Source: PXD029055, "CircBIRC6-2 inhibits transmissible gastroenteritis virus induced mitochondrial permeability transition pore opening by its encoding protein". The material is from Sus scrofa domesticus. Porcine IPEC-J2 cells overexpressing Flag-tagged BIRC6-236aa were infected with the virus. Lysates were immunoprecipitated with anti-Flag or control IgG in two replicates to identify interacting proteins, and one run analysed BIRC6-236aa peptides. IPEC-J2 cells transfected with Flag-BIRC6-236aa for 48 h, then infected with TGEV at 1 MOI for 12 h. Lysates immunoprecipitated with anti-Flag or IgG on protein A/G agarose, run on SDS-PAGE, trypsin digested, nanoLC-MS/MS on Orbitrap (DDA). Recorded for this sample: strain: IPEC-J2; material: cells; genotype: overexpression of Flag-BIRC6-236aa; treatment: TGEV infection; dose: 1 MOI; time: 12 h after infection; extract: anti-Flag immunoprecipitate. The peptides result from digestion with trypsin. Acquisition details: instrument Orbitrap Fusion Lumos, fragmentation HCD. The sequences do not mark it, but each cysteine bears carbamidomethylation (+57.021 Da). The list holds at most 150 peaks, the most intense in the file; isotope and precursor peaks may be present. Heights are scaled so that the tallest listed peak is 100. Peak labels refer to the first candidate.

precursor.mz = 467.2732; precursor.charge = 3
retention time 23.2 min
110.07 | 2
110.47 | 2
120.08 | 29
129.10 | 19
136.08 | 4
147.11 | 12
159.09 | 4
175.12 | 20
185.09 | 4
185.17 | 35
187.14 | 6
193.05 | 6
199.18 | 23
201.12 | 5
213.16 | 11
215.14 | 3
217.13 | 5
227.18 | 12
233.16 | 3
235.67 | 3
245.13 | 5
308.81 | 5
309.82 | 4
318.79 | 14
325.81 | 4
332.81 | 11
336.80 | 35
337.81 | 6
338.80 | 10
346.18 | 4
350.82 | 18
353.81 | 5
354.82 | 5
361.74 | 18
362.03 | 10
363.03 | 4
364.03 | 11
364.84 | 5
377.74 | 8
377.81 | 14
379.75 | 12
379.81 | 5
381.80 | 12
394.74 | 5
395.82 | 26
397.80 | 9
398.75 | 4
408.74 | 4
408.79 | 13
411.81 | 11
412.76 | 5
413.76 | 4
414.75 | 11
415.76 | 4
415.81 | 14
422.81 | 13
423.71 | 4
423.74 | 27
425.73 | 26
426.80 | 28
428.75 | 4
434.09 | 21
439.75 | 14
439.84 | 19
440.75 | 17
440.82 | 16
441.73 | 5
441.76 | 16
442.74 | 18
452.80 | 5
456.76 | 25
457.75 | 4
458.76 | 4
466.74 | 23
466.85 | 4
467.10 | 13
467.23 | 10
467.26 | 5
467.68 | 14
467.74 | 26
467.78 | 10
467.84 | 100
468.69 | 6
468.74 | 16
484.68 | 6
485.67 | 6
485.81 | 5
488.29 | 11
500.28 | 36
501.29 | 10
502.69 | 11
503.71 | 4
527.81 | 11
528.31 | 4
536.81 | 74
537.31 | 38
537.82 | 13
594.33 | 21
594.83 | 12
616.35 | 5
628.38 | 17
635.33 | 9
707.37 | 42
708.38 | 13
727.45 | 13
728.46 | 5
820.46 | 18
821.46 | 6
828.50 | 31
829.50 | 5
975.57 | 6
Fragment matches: 120.08 [imm F], 175.12 [y1+], 185.17 [a2+], 213.16 [b2+], 346.18 [int(PFT)], 414.75 [y7++], 488.29 [y8++], 500.28 [y4+], 501.29 [y4+ iso1], 527.81 [y9-H2O++], 528.31 [y9-H2O++ iso1], 536.81 [y9++], 537.31 [y9++ iso1], 537.82 [y9++ iso2], 594.33 [y10++], 594.83 [y10++ iso1], 628.38 [y5+], 727.45 [y6+], 728.46 [y6+ iso1], 828.50 [y7+], 829.50 [y7+ iso1], 975.57 [y8+]
Peptide call: VLDPFTVKPLDR
Match confidence: confident
Modified residues: none
Chemical formula: C65H106N16O18
Calculated mass: 1398.7871 Da
Matched intensity: 28%
Order not fixed by the main ion series: V1-L2, P9-D11